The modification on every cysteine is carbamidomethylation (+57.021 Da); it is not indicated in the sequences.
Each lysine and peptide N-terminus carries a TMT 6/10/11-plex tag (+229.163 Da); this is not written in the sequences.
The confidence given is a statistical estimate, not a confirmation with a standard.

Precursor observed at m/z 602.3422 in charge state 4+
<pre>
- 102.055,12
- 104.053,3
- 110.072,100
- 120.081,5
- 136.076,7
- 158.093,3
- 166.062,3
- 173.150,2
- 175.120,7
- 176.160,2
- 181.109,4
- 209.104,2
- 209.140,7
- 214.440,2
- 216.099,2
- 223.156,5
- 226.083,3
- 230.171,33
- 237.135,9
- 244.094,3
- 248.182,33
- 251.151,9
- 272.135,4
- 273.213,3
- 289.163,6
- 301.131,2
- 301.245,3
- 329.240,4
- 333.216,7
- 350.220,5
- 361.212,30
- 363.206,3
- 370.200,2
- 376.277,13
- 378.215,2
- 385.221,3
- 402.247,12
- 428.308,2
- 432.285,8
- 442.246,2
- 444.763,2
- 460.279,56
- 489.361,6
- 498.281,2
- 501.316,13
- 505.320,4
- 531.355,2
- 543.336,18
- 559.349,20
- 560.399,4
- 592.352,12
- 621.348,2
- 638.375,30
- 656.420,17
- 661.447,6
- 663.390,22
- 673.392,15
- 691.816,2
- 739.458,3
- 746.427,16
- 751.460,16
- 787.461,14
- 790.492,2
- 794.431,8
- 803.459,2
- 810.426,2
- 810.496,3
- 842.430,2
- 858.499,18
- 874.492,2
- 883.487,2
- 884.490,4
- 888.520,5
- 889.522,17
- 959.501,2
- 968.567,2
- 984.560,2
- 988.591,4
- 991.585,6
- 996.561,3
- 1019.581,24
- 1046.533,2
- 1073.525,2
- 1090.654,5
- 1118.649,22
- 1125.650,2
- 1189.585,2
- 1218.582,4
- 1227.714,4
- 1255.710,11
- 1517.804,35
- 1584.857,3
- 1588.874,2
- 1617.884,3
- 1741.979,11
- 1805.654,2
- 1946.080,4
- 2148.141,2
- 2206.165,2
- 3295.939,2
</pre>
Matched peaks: [(376.277, "y1 +K"), (489.361, "y2 +I"), (560.399, "y3 +A"), (661.447, "y4 +T"), (790.492, "y5 +E"), (1019.581, "b5"), (1118.649, "b6 +V"), (1255.710, "b7 +H"), (1517.804, "b9 +FD"), (959.501, "b13^2+"), (991.585, "a5"), (1090.654, "a6"), (1227.714, "a7"), (102.055, "E immonium"), (110.072, "H immonium"), (120.081, "F immonium"), (230.171, "whole tag")]
Best hit: KSESEVHFDVETAIK
Estimated probability: 99%
Modified residues: only the fixed ones | Elemental formula: C99[13C]12H179N22[15N]3O33 | Precursor error: -0.6 ppm | Explained intensity: 33% | Bonds covered: 9 of 14 | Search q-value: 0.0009 | Source protein: Vacuolar protein sorting-associated protein 11 homolog (VPS11, Q9H270) | Residues: 477-491 | Taxon: Homo sapiens | Neutral mass: 2405.340 Da | Residues the ladder does not order: K1-E5, F8-D9

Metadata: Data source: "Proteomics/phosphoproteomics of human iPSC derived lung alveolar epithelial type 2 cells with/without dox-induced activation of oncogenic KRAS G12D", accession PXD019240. Organism: Homo sapiens. The sample: strain: iPSC line with NKX2-1 GFP and SFTPC tdTomato reporters; material: iPSC-derived alveolar epithelial type 2 cells; genotype: doxycycline-inducible KRAS G12D in AAVS1; extract: whole proteome; tmt mix: doxycycline vs vehicle. The digestion used trypsin. For these measurements the instrument was Q Exactive HF-X. Fragment peaks have been charge-reduced to 1+ wherever their charge could be determined.